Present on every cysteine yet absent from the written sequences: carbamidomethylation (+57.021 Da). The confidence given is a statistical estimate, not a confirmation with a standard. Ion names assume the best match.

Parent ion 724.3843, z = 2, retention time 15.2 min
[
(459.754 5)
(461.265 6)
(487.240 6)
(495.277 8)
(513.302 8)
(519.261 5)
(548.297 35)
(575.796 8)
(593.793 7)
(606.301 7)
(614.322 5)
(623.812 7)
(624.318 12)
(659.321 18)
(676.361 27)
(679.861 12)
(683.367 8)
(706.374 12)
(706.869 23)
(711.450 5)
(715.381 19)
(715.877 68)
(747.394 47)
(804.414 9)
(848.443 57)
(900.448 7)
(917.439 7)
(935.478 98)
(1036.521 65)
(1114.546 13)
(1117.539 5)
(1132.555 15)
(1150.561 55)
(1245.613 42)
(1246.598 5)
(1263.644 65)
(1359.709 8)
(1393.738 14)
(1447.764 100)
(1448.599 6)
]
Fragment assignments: y4 (461.27), y5 +S (548.30), y6 +Q (676.36), y7 +A (747.39), y8 +T (848.44), y9 +S (935.48), y10 +T (1036.52), y11 +N (1150.56), y11++ (575.80), y12 +L (1263.64), b5 (513.30), y6-NH3 (659.32), y11-H2O (1132.56), y12-H2O (1245.61), y12-NH3 (1246.60), y12-NH3++ (623.81), y13-NH3 (1359.71), y13-H2O++ (679.86), b7-H2O (683.37), p-H2O++ (715.38), p-NH3++ (715.88), p (1447.76)
Hits:
  ALLNTSTAQSSQVK (confidence 99%)
Modified residues: none; Formula: C60H106N18O23; Calculated mass: 1446.7678 Da; Intensity explained: 83%; Species: Periconia digitata; Precursor neutral mass: 1446.754 Da; Order not shown by the fragments: A1-L2, S11-K14

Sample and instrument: The material is from Periconia digitata. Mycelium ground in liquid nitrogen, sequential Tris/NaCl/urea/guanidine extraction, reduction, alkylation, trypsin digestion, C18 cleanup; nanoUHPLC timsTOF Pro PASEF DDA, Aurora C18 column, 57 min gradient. Recorded for this sample: strain: Y3 (CNCM I-4278); material: mycelium. The digest was prepared with trypsin. The spectra were recorded on timsTOF Pro.